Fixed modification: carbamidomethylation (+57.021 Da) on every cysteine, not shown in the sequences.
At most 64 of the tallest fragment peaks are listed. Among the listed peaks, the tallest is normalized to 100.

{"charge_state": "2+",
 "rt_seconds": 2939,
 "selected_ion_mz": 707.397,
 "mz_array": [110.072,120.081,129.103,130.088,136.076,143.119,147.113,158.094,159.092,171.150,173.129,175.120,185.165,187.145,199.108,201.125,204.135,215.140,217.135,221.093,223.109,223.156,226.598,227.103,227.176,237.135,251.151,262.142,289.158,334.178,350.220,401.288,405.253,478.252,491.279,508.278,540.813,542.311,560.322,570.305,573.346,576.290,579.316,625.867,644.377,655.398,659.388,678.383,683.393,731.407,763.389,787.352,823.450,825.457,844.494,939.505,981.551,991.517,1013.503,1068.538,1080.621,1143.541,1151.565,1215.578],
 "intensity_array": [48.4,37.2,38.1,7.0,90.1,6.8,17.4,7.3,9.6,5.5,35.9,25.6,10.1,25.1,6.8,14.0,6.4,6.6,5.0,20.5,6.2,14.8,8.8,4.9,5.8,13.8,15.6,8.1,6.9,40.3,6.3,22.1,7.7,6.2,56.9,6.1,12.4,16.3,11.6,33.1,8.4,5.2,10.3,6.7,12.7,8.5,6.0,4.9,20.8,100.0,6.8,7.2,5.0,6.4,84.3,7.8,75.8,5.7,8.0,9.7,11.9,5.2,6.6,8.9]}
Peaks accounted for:
- y7, 731.41
- imm. Y, 136.08
- y8, 844.49
- y9, 981.55
- y9(2+), 491.28
- imm. H, 110.07
- b3, 334.18
- b5, 570.31
- y1, 175.12
- y3, 401.29
- b6, 683.39
- b2, 221.09
- a5, 542.31
- internal HI, 251.15
- internal HI-CO, 223.16
- internal VH, 237.14
- y6, 644.38
- y10(2+), 540.81
- y10, 1080.62
- a6, 655.40
- b10, 1013.50
- y1-NH3, 158.09
- y12(2+), 625.87
- internal LVH, 350.22
- internal LL, 227.18
- b8-H2O, 823.45
Peptide matches:
* YGLVHISAGDLLR (confidence 99%)
Chemical formula: C64H104N18O18
Calculated mass: 1412.7776 Da
Intensity explained: 66%
Bonds covered: 9 of 12
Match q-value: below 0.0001
Order taken from the database: A8-D10
Another precursor seems to contribute: TVM[Oxidation]ENFVAFVDK, charge 2, m/z 708.35; its peaks: y1 147.11, b2 201.13, y2 262.14, y4 508.28, y5 579.32, y6 678.38, y7 825.46, y9 1068.54, y10 1215.58

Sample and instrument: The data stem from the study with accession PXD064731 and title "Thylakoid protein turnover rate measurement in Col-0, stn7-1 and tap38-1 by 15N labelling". Sample species: Arabidopsis thaliana. Sample conditions: strain: Col-0; genotype: wild type; treatment: 15N metabolic labelling. Peptides were generated by digestion with trypsin. Acquired on Orbitrap Exploris 240 with HCD.